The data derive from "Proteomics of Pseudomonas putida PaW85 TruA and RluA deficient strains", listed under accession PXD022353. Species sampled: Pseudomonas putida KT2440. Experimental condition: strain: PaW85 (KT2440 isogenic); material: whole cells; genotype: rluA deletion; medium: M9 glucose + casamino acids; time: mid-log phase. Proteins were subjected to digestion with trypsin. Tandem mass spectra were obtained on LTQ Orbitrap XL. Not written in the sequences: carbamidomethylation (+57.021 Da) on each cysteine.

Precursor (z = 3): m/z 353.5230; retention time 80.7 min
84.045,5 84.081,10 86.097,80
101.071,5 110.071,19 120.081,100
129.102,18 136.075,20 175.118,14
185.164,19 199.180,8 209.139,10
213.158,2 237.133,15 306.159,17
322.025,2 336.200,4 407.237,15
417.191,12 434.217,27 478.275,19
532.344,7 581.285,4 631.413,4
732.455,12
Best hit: HVVAAFQMR (prob. 99%)
Mods: none | Chemical formula: C47H75N15O11S | Error: -1.8 ppm | Explained intensity: 59% | Backbone bonds with an ion: 7 of 8 | Protein match: N-acetylmuramoyl-L-alanine amidase (amiD, Q88RJ9) | Protein positions: 229-237 | Species: Pseudomonas putida | Order taken from the database: H1-V2
Fragment ions: 84.045: Imm-Q-NH3, 101.071: Imm-Q, 110.071: Imm-H, 120.081: Imm-F, 175.118: y1, 209.139: a2, 237.133: b2, 306.159: y2, 336.200: b3, 407.237: b4, 417.191: y3-NH3, 434.217: y3, 478.275: b5, 581.285: y4